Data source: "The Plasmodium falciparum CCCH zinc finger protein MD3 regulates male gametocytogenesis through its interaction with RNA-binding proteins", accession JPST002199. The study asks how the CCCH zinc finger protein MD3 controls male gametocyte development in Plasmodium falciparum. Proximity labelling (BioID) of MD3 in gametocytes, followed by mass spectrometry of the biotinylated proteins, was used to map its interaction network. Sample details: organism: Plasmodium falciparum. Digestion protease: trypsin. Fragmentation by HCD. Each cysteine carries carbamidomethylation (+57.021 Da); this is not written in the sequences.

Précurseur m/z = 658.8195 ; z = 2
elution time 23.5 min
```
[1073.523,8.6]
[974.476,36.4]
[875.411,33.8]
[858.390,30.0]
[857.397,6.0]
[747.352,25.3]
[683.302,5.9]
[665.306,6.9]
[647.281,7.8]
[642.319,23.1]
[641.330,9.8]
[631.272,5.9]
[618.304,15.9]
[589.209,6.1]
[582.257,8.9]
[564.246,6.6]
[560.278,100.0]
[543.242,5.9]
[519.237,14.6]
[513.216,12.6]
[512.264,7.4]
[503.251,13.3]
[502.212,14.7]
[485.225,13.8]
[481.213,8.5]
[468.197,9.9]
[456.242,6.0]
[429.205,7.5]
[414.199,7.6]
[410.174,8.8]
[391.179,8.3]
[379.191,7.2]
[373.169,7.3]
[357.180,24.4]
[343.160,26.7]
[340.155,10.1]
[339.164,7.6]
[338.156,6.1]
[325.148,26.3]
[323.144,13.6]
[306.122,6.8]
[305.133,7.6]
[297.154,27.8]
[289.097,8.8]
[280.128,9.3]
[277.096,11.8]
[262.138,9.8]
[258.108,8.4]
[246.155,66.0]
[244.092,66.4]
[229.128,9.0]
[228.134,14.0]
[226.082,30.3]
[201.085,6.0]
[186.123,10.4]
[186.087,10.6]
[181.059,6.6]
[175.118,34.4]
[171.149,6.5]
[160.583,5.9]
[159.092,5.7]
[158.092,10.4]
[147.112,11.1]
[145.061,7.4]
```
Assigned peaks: 147.112 y1 +K, 262.138 y2 +D, 391.179 y3 +E, 519.237 y4 +Q, 618.304 y5 +V, 747.352 y6 +E, 875.411 y7 +Q, 974.476 y8 +V, 244.092 b2 +EN, 343.160 b3 +V, 373.169 y3-18, 502.212 y4-17, 857.397 y7-18, 858.390 y7-17, 429.205 y7-18^2, 226.082 b2-18, 325.148 b3-18, 456.242 VVQE internal
Sequences that fit: {"ENVVQEVQEDK": 0.99}
Modified residues: none; Elemental formula: C54H89N15O23; Theoretical neutral mass: 1315.6256 Da; Bonds covered: 9 of 10; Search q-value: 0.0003; Observed mass: 1315.624 Da; Residues whose order the peaks leave open: E1-N2